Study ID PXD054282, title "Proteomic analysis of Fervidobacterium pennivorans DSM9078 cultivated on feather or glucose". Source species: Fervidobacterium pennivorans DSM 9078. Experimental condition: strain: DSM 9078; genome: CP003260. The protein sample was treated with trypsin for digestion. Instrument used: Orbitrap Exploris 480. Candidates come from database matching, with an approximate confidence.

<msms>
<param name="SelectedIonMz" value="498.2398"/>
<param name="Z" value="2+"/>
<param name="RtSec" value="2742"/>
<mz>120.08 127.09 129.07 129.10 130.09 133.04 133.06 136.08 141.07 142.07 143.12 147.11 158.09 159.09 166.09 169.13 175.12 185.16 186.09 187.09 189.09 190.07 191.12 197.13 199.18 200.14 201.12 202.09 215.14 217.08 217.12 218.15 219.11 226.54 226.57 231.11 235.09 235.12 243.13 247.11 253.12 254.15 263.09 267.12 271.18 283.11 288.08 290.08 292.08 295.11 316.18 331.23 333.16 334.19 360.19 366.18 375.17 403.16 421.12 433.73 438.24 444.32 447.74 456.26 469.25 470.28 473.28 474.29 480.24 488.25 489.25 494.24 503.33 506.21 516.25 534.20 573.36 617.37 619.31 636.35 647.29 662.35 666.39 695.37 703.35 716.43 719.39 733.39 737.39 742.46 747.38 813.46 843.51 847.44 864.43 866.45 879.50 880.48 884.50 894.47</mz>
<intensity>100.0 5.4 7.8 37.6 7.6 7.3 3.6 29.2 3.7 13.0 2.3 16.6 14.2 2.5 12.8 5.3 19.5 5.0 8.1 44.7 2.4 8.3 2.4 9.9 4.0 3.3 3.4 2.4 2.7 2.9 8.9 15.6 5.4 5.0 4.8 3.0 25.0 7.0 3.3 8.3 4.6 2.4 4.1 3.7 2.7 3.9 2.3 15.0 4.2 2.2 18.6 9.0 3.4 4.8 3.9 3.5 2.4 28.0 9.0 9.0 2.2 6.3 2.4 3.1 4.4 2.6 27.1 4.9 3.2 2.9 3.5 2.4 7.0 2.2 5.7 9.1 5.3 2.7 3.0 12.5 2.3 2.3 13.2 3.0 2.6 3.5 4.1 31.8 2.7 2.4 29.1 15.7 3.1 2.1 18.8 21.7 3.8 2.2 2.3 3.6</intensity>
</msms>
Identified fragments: 147.11 -> y1 +K | 218.15 -> y2 +A | 331.23 -> y3 +I | 444.32 -> y4 +L | 573.36 -> y5 +E | 733.39 -> y6 +C[+57.0215] | 864.43 -> y7 +M | 263.09 -> b2 +MM | 129.10 -> y1-H2O | 130.09 -> y1-NH3 | 200.14 -> y2-H2O | 201.12 -> y2-NH3 | 235.09 -> a2 | 133.04 -> immonium C(cam)
First choice: MMC[+57.0215]ELIAK (0.99)
Modifications: carbamidomethylation on C3
Elemental formula: C41H74N10O12S3
Calculated mass: 994.4650 Da
Mass error: +0.1 ppm
Explained intensity: 21%
Bond coverage: 7 of 7
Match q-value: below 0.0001
Protein: ABC-type dipeptide transport system, periplasmic component (Ferpe_0409, H9UAK6)
Organism: Fervidobacterium pennivorans
Neutral mass: 994.465 Da
Specificity: one end was not made by the enzyme